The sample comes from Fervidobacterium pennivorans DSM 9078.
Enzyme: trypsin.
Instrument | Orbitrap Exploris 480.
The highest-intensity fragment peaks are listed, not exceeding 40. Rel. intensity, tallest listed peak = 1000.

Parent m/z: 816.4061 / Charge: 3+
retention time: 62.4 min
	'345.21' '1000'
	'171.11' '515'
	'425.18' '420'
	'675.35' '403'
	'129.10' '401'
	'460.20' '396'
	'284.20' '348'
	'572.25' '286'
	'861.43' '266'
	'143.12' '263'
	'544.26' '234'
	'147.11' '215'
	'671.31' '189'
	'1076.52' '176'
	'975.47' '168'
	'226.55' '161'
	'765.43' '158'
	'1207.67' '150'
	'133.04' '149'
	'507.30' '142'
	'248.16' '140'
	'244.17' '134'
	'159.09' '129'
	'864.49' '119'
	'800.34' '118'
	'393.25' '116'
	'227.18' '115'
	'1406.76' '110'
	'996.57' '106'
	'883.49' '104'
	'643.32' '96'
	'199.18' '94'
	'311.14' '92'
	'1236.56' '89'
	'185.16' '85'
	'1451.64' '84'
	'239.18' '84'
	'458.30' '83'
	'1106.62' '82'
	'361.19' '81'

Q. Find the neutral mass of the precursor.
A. M = (m/z − 1.00728) × 3 = 2446.196 Da.

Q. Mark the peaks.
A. y1 (147.11) | y2 (248.16) | y3 (345.21) | y4 (458.30) | y6 (675.35) | y7 (861.43) | y8 (975.47) | y9 (1076.52) | y10 (1236.56) | y13 (1451.64) | b2 (171.11) | b3 (284.20) | b8 (883.49) | b9 (996.57) | y1-H2O (129.10) | a2 (143.12) | imm. C(cam) (133.04) | imm. W (159.09)

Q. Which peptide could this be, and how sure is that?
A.
1. VALVEKENLGGTC(cam)TNWGC(cam)IPTK 99%

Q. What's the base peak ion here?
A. m/z 345.21 represents y3, namely the last 3 residues (PTK), charge 1+.

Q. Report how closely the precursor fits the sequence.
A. The expected m/z is 816.4068, making the error -0.8 ppm.

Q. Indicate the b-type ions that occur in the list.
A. b2, b3, b8 and b9.